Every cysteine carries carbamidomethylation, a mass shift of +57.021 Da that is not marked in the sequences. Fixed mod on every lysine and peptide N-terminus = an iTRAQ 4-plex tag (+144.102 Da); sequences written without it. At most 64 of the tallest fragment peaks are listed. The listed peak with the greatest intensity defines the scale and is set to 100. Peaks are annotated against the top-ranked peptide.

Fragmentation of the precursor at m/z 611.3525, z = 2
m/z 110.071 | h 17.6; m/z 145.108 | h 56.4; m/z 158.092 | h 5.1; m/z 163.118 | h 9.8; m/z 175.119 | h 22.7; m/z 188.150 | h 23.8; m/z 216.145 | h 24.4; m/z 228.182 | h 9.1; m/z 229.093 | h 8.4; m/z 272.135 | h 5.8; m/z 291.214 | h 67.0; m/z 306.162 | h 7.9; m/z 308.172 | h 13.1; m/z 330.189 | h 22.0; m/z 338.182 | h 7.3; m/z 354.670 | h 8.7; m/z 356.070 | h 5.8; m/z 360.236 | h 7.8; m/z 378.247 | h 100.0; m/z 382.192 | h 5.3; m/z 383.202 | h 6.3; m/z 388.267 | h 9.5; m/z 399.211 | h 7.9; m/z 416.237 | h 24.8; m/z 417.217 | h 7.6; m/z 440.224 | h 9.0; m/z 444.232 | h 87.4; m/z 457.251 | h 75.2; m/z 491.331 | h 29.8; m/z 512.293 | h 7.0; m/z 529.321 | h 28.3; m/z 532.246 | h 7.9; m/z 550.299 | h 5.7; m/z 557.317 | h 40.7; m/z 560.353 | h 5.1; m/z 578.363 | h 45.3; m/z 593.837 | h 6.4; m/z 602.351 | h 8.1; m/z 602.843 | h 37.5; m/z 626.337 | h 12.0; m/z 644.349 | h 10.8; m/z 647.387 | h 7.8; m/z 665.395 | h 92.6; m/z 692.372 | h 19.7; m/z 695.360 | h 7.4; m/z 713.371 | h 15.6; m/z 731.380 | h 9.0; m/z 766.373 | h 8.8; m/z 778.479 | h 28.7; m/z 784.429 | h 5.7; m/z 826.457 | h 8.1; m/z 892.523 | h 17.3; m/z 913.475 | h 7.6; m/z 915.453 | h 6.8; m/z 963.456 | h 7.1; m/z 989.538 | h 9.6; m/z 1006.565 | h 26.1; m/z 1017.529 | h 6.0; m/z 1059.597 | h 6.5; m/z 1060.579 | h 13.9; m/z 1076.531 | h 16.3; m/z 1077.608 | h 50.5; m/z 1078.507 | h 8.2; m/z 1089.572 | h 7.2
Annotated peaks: 145.108 tag ion | 188.150 a1 | 216.145 b1 | 229.093 int. NN | 291.214 y1 | 330.189 b2 | 360.236 y2-H2O | 378.247 y2 | 416.237 a3 | 444.232 b3 | 491.331 y3 | 529.321 a4 | 557.317 b4 | 560.353 y4-H2O | 578.363 y4 | 602.351 precursor-H2O 2+ | 602.843 precursor-NH3 2+ | 626.337 b5-H2O | 644.349 b5 | 647.387 y5-H2O | 665.395 y5 | 713.371 b6-H2O | 731.380 b6 | 778.479 y6 | 826.457 b7-H2O | 892.523 y7 | 989.538 y8-NH3 | 1006.565 y8
Suggested sequence: ANNLSSLSK - 0.99
Mods: only the fixed ones
Molecular formula: C46[13C]6H92N14[15N]2O17
Calculated monoisotopic mass: 1220.6968 Da
Mass error: -5.2 ppm
Explained intensity: 66%
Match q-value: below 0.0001

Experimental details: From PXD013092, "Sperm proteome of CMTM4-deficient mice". Biological source: Mus musculus. Sample details: material: sperm; itraq mix: Cmtm4 knockout and wild type. Peptides were produced with trypsin as the protease. Instrument | Q Exactive.